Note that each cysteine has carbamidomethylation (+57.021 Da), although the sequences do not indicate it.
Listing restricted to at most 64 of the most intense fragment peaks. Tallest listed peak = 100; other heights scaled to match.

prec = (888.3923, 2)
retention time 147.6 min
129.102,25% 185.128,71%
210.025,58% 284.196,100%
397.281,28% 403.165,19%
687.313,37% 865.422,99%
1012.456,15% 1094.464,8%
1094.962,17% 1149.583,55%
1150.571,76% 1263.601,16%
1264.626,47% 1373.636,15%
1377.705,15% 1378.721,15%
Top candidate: VGMDPTYM[Oxidation]PFQMTNK, tentative
Neutral mass: 1774.770 Da
Fragment annotation:
- a2, 129.102
- b4, 403.165
- y11^2+, 687.313
- y7, 865.422
- y8, 1012.456

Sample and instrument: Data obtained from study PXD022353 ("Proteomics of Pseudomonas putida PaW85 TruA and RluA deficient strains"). Sample organism: Pseudomonas putida KT2440. Cells grown in M9 glucose + casamino acids to mid-log (OD580 ~1.0); whole-cell proteome trypsin digested; label-free LC-MS/MS on Agilent 1200 nanoLC with LTQ Orbitrap XL; MaxQuant/Perseus quantification. Sample details: strain: PaW85 (KT2440 isogenic); material: whole cells; genotype: rluA deletion; medium: M9 glucose + casamino acids; time: mid-log phase. For digestion, trypsin was used. What were the spectra measured on? LTQ Orbitrap XL.